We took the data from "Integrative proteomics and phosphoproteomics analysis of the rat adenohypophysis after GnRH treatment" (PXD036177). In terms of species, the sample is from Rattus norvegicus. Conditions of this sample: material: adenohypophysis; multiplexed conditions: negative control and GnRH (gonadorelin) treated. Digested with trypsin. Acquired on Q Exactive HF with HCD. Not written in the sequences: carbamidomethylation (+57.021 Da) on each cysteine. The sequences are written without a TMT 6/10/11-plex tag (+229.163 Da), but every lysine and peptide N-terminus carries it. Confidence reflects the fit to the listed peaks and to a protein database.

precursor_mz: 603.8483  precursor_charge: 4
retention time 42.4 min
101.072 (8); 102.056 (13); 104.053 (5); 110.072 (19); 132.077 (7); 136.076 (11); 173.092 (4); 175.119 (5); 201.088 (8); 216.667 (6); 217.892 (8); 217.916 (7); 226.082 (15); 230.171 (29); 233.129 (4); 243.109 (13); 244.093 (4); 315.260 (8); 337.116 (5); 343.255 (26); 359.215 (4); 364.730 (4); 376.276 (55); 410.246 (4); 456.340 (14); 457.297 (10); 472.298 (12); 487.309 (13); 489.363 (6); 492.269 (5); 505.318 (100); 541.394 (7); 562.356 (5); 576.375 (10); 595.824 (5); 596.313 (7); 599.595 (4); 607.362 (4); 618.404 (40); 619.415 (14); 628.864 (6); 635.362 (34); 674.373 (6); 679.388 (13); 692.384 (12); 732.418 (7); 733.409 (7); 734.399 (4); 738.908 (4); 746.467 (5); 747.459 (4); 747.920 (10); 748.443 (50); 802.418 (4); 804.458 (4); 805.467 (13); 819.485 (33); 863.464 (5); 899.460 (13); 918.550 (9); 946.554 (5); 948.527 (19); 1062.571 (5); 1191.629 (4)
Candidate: FDVTLLHTKPEVAAQER - 0.99
Modified residues: only the fixed ones
Formula: C103[13C]8H180N26[15N]2O31
Calculated mass: 2411.3578 Da
Error: +2.6 ppm
Cleavages seen: 9 of 16
From protein: Advillin (Avil, Q9WU06)
Position in protein: 372-388
Measured neutral mass: 2411.364 Da
Order taken from the database: F1-D2, V3-T4, E11-E16
Peaks accounted for:
101.072,imm Q
102.056,imm E
110.072,imm H
175.119,y1+
230.171,whole tag
492.269,b2+
505.318,b9+++
599.595,precursor-NH3++++
628.864,y9++
674.373,b4-H2O+
679.388,y10++
692.384,b4+
738.908,y11-H2O++
747.920,y11++
802.418,y7+
804.458,y12++
805.467,b5+
899.460,y8+
918.550,b6+
946.554,b13-H2O++
Looks chimeric with: ELYLAENQIEK, 3+, precursor 603.35. Ions: y1+ 376.276, b2+ 472.298, y3+ 618.404, b3+ 635.362, y4+ 746.467, b4+ 748.443, b5+ 819.485, b6+ 948.527, b7+ 1062.571